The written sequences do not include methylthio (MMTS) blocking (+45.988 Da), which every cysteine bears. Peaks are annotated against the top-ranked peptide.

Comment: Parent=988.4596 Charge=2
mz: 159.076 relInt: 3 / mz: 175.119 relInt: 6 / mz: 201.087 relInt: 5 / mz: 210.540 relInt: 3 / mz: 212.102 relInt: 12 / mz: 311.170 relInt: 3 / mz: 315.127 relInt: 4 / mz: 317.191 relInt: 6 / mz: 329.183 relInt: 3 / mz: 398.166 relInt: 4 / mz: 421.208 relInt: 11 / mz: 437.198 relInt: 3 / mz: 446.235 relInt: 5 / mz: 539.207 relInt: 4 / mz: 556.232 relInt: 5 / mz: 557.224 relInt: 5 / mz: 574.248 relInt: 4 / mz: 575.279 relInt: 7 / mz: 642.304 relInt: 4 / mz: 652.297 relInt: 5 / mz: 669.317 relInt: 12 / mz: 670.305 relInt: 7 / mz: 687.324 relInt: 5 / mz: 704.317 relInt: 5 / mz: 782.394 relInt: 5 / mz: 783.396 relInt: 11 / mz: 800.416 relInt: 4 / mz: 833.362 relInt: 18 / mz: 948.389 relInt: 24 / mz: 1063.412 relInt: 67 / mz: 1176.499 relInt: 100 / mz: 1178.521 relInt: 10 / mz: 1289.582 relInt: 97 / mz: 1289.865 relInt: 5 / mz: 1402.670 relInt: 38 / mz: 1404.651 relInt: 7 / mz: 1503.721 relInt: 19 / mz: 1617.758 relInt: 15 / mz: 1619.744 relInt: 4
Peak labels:
y1: 175.119
y3: 317.191
y4: 446.235
y5: 575.279
y6: 704.317
y7: 833.362
y8: 948.389
y9: 1063.412
y10: 1176.499
y11: 1289.582
y12: 1402.670
y13: 1503.721
y14: 1617.758
b2: 159.076
b6: 574.248
b7: 687.324
b8: 800.416
b3-H2O: 212.102
b6-H2O: 556.232
b6-NH3: 557.224
b7-H2O: 669.317
b7-NH3: 670.305
b8-H2O: 782.394
b8-NH3: 783.396
int AE: 201.087
int NTL-H2O: 311.170
int AEN: 315.127
int NTL: 329.183
Suggested sequence: ASAENTLLLDDEEEEAAR
ID confidence: very strong
Elemental formula: C80H130N22O36 | Calculated mass: 1974.9018 Da | Precursor mass error: +1.4 ppm | Share of listed intensity explained: 89% | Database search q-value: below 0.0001 | Protein: t-SNARE affecting a late Golgi compartment protein 2 (TLG2, Q08144) | Position in protein: 199-216 | Taxon: Saccharomyces cerevisiae | Measured neutral mass: 1974.905 Da

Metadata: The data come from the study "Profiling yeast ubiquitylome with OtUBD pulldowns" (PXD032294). Organism: Saccharomyces cerevisiae. The sample: material: whole cell lysate, affinity pulldown eluate; medium: YPD; time: mid-exponential phase. For digestion, trypsin was used. The peptides were measured on Q Exactive.